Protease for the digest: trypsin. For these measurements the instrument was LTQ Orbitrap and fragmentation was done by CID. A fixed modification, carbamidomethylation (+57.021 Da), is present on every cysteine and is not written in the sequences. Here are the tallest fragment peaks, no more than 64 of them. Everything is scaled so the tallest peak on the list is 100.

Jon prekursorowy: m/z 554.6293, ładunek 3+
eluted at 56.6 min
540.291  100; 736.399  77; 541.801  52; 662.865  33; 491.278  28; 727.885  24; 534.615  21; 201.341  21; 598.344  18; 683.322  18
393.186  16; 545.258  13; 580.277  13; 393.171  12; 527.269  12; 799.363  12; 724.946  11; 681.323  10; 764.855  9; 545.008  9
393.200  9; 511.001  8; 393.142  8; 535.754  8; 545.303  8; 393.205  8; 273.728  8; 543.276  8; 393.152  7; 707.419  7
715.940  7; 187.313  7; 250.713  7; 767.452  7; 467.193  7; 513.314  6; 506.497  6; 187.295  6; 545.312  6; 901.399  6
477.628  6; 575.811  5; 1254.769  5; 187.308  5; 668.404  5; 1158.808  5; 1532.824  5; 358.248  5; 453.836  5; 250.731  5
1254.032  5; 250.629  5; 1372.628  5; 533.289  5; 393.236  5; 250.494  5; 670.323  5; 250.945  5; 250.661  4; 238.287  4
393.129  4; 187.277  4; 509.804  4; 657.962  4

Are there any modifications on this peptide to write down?
Yes. To be listed: carbamylation on the N-terminus.

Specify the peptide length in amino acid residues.
Length: 13 residues.

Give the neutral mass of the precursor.
1660.866 Da, obtained as 3 × (m/z − 1.00728).

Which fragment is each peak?
ion	m/z
b3	467.193
y8^2	491.278
y4	513.314
y9-17^2	533.289
y9^2	541.801
b4	580.277
y10^2	598.344
y11^2	662.865
b5	681.323
y12-17^2	727.885
y12^2	736.399

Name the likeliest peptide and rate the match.
(carb)-FFEITPEKNPQLR
Reliability: 0.85